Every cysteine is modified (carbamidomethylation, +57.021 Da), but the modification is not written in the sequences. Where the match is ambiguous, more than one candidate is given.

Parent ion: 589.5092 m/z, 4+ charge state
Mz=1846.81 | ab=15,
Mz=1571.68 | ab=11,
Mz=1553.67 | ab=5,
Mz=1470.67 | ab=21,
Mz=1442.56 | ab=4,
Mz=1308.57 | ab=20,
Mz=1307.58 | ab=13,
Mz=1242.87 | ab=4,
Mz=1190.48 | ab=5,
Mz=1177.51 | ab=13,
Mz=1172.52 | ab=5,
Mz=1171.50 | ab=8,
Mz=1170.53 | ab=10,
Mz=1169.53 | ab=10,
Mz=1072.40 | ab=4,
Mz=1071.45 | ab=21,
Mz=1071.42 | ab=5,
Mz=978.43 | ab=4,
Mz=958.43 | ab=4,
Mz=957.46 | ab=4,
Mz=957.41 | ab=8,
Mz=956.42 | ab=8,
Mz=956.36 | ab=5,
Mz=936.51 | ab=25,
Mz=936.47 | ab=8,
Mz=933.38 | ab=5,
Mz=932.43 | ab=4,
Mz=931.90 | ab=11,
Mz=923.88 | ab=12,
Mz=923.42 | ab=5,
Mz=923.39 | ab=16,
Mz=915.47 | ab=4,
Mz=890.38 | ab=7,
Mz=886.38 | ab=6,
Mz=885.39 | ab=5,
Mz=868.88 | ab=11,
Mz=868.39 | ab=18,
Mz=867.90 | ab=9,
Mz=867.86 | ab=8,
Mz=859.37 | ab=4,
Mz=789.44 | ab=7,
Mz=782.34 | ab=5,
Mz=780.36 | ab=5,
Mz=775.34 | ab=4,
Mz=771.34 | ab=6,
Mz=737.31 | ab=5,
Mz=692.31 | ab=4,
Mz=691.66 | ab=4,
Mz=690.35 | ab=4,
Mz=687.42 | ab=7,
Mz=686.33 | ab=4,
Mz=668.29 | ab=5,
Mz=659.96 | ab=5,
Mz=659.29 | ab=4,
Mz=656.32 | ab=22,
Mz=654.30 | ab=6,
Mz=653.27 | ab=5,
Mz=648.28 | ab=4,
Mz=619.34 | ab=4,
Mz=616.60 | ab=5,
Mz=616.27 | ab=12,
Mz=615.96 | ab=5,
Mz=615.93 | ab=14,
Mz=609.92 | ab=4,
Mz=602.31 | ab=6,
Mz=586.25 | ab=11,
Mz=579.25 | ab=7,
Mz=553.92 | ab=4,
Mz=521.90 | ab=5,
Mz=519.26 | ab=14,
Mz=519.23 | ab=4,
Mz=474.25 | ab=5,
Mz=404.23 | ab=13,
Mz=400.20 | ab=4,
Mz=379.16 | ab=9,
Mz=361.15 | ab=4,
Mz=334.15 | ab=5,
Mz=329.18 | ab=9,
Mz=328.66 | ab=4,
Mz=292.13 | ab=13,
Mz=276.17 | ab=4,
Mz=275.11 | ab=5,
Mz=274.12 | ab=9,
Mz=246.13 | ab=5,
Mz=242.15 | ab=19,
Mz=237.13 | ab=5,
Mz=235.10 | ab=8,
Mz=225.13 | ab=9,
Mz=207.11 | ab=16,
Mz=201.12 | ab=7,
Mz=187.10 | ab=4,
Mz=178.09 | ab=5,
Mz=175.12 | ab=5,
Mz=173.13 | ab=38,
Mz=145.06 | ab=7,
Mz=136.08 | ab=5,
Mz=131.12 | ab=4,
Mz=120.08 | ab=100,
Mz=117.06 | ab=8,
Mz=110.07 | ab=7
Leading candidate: GSFSIQYTYHVDANDHDQTR picked at isotope +1 [80%]; GSFSIQ(deam)YTYHVDANDHDQTR [10%]
Either deamidation, or the instrument picked a heavier isotope.
Explained peaks for the first candidate: 175.12 -> y1, 276.17 -> y2, 404.23 -> y3, 519.26 -> y4, 656.32 -> y5, 328.66 -> y5++, 771.34 -> y6, 885.39 -> y7, 956.42 -> y8, 1071.45 -> y9, 1170.53 -> y10, 1307.58 -> y11, 654.30 -> y11++, 1470.67 -> y12, 1571.68 -> y13, 867.90 -> y14++, 931.90 -> y15++, 145.06 -> b2, 292.13 -> b3, 379.16 -> b4, 1553.67 -> y13-H2O, 859.37 -> y14-NH3++, 923.39 -> y15-NH3++, 274.12 -> b3-H2O, 361.15 -> b4-H2O, 474.25 -> b5-H2O, 117.06 -> a2, 329.18 -> internal SIQ, 400.20 -> internal YHV, 110.07 -> immonium H, 120.08 -> immonium F, 136.08 -> immonium Y

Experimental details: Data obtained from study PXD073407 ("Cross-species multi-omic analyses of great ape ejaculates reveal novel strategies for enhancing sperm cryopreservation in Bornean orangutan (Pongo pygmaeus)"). The study covers Pan troglodytes and Pongo pygmaeus. Sample details: material: seminal plasma. Digestion was done with trypsin. Instrument = Orbitrap Fusion.